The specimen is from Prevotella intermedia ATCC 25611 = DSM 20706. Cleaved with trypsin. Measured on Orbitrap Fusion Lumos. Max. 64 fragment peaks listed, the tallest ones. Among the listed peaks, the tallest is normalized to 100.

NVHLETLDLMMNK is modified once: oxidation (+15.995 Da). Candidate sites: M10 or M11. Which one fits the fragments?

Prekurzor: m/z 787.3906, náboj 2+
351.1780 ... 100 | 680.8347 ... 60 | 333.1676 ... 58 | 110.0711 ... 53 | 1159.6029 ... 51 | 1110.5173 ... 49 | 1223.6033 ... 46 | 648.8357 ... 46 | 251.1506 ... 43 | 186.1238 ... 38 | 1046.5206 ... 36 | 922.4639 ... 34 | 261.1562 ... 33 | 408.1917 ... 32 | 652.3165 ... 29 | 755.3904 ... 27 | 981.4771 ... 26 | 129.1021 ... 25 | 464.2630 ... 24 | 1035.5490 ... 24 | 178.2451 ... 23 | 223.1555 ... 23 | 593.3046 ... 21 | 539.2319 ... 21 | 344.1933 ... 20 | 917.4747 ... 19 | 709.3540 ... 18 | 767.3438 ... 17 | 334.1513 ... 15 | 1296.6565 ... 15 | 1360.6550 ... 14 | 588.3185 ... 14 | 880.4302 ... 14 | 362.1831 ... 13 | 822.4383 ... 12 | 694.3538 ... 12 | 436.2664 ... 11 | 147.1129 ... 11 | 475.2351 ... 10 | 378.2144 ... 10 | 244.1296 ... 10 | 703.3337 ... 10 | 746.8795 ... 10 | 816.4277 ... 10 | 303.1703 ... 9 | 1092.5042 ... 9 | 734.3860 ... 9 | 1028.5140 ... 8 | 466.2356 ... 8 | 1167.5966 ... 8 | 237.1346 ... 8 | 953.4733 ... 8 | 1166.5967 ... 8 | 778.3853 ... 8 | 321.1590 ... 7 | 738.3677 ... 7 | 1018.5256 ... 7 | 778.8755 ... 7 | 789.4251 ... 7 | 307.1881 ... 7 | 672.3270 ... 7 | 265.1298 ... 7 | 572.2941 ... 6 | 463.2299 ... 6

M11 is the site: NVHLETLDLMM[Oxidation]NK. y3 at 408.1917 and b10 at 1166.5967 can be matched with the modification on M11, but not with it on M10.

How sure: 0.99
Peak identities: 147.1129 (y1) | 261.1562 (y2) | 408.1917 (y3) | 539.2319 (y4) | 652.3165 (y5) | 767.3438 (y6) | 880.4302 (y7) | 981.4771 (y8) | 1110.5173 (y9) | 1223.6033 (y10) | 1360.6550 (y11) | 680.8347 (y11(2+)) | 351.1780 (b3) | 464.2630 (b4) | 593.3046 (b5) | 694.3538 (b6) | 922.4639 (b8) | 1035.5490 (b9) | 1166.5967 (b10) | 129.1021 (y1-18) | 244.1296 (y2-17) | 344.1933 (y3-64) | 475.2351 (y4-64) | 588.3185 (y5-64) | 816.4277 (y7-64) | 917.4747 (y8-64) | 1046.5206 (y9-64) | 1092.5042 (y9-18) | 1159.6029 (y10-64) | 1296.6565 (y11-64) | 648.8357 (y11-64(2+)) | 672.3270 (y11-17(2+)) | 333.1676 (b3-18) | 334.1513 (b3-17) | 789.4251 (b7-18) | 1018.5256 (b9-17) | 186.1238 (a2) | 436.2664 (a4) | 755.3904 (precursor-64(2+)) | 778.3853 (precursor-18(2+)) | 778.8755 (precursor-17(2+)) | 223.1555 (int. HL-28) | 237.1346 (int. VH) | 251.1506 (int. HL) | 110.0711 (imm(H)) | 1167.5966 (b10 iso1)